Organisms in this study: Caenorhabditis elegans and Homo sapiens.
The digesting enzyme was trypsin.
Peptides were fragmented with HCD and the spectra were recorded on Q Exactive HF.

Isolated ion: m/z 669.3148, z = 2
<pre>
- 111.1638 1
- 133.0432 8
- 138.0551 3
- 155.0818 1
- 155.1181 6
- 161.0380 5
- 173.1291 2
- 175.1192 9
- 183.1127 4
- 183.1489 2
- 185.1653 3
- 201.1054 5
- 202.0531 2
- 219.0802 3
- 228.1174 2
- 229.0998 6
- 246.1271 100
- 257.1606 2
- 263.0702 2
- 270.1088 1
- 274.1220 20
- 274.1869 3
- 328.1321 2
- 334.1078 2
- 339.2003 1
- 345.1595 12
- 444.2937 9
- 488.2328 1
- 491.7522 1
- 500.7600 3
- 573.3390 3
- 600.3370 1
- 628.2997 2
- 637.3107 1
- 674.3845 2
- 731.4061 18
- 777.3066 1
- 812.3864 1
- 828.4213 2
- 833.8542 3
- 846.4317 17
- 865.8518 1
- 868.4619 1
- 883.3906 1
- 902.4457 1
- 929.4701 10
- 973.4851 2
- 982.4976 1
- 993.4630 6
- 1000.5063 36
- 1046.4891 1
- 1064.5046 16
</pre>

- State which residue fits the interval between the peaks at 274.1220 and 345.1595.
  The spacing of 71.0375 matches alanine (A), whose residue mass is 71.0371.

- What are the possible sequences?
  C(cam)IAM(ox)DGTEGLVR
Estimated confidence: 0.99
Other contenders: none close

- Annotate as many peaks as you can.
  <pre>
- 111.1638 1 [?]
- 133.0432 8 [a1]
- 138.0551 3 [?]
- 155.0818 1 [?]
- 155.1181 6 [?]
- 161.0380 5 [?]
- 173.1291 2 [?]
- 175.1192 9 [y1]
- 183.1127 4 [?]
- 183.1489 2 [?]
- 185.1653 3 [?]
- 201.1054 5 [?]
- 202.0531 2 [?]
- 219.0802 3 [int. AM(ox)]
- 228.1174 2 [?]
- 229.0998 6 [?]
- 246.1271 100 [a2]
- 257.1606 2 [y2-NH3]
- 263.0702 2 [int. M(ox)D]
- 270.1088 1 [?]
- 274.1220 20 [b2]
- 274.1869 3 [y2]
- 328.1321 2 [?]
- 334.1078 2 [int. AM(ox)D]
- 339.2003 1 [?]
- 345.1595 12 [b3]
- 444.2937 9 [y4]
- 488.2328 1 [y9-H2O++]
- 491.7522 1 [?]
- 500.7600 3 [?]
- 573.3390 3 [y5]
- 600.3370 1 [?]
- 628.2997 2 [?]
- 637.3107 1 [prec-CH4SO++]
- 674.3845 2 [y6]
- 731.4061 18 [y7]
- 777.3066 1 [?]
- 812.3864 1 [?]
- 828.4213 2 [y8-H2O]
- 833.8542 3 [?]
- 846.4317 17 [y8]
- 865.8518 1 [?]
- 868.4619 1 [?]
- 883.3906 1 [?]
- 902.4457 1 [?]
- 929.4701 10 [y9-CH4SO]
- 973.4851 2 [?]
- 982.4976 1 [?]
- 993.4630 6 [y9]
- 1000.5063 36 [y10-CH4SO]
- 1046.4891 1 [y10-H2O]
- 1064.5046 16 [y10]
</pre>

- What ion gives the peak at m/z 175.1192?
  The peak at m/z 175.1192 is the ion y1, which here means the last residue (R), charge 1+.

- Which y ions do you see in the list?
  y1, y2, y4, y5, y6, y7, y8, y9 and y10.

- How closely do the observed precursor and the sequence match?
  Calc. m/z 669.3130, error +2.6 ppm.

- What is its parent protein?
  ATP synthase subunit beta, mitochondrial (atp-2, P46561, Caenorhabditis elegans), residues 119 to 130.